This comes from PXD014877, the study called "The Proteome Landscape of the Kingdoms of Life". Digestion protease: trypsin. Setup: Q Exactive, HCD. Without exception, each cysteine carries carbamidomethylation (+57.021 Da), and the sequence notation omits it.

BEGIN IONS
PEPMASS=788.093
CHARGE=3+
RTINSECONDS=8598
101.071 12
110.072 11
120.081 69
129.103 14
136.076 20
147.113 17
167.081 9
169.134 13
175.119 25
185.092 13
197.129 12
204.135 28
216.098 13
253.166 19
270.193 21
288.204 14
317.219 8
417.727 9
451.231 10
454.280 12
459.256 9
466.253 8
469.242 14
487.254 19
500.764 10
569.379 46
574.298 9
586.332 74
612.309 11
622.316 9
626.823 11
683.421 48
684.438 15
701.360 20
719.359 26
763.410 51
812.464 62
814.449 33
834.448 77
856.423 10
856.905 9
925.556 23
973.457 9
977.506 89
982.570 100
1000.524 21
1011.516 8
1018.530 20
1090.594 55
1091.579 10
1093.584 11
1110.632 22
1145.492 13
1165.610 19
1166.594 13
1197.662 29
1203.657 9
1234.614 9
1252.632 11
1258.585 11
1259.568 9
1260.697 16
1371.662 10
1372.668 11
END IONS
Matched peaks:
101.071: imm(Q)
120.081: imm(F)
167.081: int PS-H2O
175.119: y1
185.092: int PS
216.098: int SQ
253.166: b2-NH3
270.193: b2
288.204: y2
417.727: b8²⁺
454.280: b4
466.253: b9²⁺
500.764: b10-H2O²⁺
569.379: y5
574.298: b11-H2O²⁺
626.823: b12²⁺
683.421: y6
719.359: b14²⁺
763.410: b7
812.464: y7
834.448: b8
925.556: y8
982.570: y9
1000.524: b10-H2O
1018.530: b10
1110.632: y10
1165.610: b11
1197.662: y11
1234.614: b12-H2O
1252.632: b12
Best match: LRPSPPDAPSFSQGLENPALLR 90%
PTMs: none
Formula: C105H168N30O32
Protein match: DNA damage inducible 1 homolog 2 (DDI2, A0A1D5NXK6)
Position in protein: 116-137
Measured neutral mass: 2361.257 Da
Order not fixed by the main ion series: L1-R2, P3-S4, P5-D7, P18-L20